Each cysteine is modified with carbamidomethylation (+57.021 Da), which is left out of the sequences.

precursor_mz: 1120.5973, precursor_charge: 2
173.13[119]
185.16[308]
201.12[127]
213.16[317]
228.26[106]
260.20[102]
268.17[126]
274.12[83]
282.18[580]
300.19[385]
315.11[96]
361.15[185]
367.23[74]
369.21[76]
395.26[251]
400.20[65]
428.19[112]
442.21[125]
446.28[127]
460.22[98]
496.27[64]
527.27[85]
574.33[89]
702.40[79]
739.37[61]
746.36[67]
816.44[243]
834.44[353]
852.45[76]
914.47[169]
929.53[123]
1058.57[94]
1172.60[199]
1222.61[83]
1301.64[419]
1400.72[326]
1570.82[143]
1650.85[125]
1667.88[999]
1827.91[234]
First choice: VISICPGLVENEINQQWLK - confident, 99%
Formula: C100H162N26O30S
Calculated monoisotopic mass: 2239.1671 Da
Protein match: Farnesol dehydrogenase-like (LOC112465571, A0A6J1R7Y3)
Residues: 190-208
Identified fragments: 260.20 [y2] | 446.28 [y3] | 574.33 [y4] | 702.40 [y5] | 816.44 [y6] | 929.53 [y7] | 1058.57 [y8] | 1172.60 [y9] | 1301.64 [y10] | 1400.72 [y11] | 1570.82 [y13] | 1667.88 [y14] | 834.44 [y14^2+] | 1827.91 [y15] | 914.47 [y15^2+] | 213.16 [b2] | 300.19 [b3] | 1650.85 [y14-NH3] | 282.18 [b3-H2O] | 395.26 [b4-H2O] | 185.16 [a2] | 173.13 [internal IS-CO] | 201.12 [internal IS] | 268.17 [internal PGL] | 274.12 [internal IC] | 315.11 [internal CPG] | 361.15 [internal SIC] | 367.23 [internal PGLV]

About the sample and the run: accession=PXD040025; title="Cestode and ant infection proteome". Material from Temnothorax nylanderi was analysed. The digest was prepared with trypsin. Acquired on Q Exactive HF with HCD.